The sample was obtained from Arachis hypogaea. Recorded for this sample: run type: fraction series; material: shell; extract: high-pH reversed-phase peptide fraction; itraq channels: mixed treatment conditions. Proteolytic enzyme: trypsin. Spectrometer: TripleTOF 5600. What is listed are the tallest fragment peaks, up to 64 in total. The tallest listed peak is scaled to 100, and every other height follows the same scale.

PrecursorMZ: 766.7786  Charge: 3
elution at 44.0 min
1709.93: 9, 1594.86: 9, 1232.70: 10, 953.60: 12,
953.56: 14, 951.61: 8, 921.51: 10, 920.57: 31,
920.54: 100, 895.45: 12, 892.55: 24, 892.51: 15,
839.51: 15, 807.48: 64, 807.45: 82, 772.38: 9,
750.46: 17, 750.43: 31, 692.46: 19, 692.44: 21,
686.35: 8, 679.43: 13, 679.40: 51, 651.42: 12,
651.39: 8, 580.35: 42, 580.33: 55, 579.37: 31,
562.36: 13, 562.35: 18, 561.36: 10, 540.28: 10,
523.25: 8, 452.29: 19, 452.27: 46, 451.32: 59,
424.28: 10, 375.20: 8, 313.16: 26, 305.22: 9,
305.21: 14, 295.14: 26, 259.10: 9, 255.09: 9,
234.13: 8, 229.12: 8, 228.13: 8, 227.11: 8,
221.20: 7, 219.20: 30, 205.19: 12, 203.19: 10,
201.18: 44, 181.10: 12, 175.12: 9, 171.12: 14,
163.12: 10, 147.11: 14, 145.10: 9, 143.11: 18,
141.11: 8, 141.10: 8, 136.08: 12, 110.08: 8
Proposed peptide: [iTRAQ8plex]-FQVAGLPTNINFLQK[iTRAQ8plex]
Probability correct: 99%
Backbone bonds with an ion: 12 of 14 | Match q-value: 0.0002 | Source protein: Methylcrotonoyl-CoA carboxylase subunit alpha (Ahy_A02g008765, A0A445EFE9) | Species: Arachis hypogaea
Labelled peaks: 228.13 int VAG | 305.21 tag ion | 424.28 a1 | 451.32 y1 | 452.27 b1 | 561.36 y2-H2O | 562.35 y2-NH3 | 579.37 y2 | 580.35 b2 | 651.42 a3 | 679.40 b3 | 692.46 y3 | 750.43 b4 | 807.48 b5 | 839.51 y4 | 920.54 b6 | 953.56 y5 | 1232.70 b9